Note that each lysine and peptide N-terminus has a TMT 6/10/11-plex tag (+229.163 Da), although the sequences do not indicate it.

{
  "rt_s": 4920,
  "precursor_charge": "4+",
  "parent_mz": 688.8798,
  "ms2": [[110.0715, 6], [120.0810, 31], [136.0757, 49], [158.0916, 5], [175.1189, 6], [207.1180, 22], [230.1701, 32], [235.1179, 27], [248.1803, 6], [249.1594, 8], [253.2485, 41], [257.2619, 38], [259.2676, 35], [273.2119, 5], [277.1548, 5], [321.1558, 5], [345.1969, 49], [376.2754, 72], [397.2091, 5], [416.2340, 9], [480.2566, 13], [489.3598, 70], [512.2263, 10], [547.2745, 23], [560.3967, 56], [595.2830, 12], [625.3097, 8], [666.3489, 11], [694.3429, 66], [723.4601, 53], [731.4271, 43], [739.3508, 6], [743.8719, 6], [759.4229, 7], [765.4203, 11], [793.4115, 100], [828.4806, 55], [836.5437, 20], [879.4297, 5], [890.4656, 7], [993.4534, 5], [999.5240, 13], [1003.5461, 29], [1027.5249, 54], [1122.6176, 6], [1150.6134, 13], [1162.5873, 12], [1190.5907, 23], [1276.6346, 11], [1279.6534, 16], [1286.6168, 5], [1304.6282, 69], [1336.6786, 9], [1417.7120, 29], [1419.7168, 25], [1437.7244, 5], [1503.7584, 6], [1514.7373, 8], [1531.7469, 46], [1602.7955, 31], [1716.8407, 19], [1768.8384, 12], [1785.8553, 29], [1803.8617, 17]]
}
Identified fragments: {"y1 +K": 376.2754, "y2 +L": 489.3598, "y3 +A": 560.3967, "y4 +Y": 723.4601, "y5 +I": 836.5437, "b1 +N[+0.9840]": 345.1969, "b2 +A": 416.2340, "b3 +M": 547.2745, "b4 +F": 694.3429, "b5 +V": 793.4115, "b6 +P": 890.4656, "b7 +H": 1027.5249, "b8 +Y": 1190.5907, "b9 +N": 1304.6282, "b10 +L": 1417.7120, "b11 +N": 1531.7469, "b12 +A": 1602.7955, "b13 +N": 1716.8407, "b14 +S": 1803.8617, "b9-H2O": 1286.6168, "b11-NH3": 1514.7373, "b14-H2O": 1785.8553, "a4": 666.3489, "a5": 765.4203, "a7": 999.5240, "a8": 1162.5873, "a9": 1276.6346, "a11": 1503.7584, "int. PH": 235.1179, "int. IY-CO": 249.1594, "int. IY": 277.1548, "int. PHYN": 512.2263, "int. PHYNL": 625.3097, "int. PHYNLN": 739.3508, "H immonium": 110.0715, "F immonium": 120.0810, "Y immonium": 136.0757, "whole tag": 230.1701}
Proposed peptides:
* N[+0.9840]AMFVPHYNLNANSIIYALK (99%)
Chemical formula: C122[13C]8H200N28[15N]2O33S; Monoisotopic mass: 2751.4824 Da; Mass error: +2.8 ppm; Bond coverage: 19 of 19; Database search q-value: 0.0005; Precursor neutral mass: 2751.490 Da; Order taken from the database: none

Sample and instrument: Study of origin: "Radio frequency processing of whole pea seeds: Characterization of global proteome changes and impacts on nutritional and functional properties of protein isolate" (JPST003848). Sample origin: Lathyrus oleraceus subsp. oleraceus. Conditions of this sample: material: seed protein isolate. enzyme=trypsin. Instrument: Q Exactive.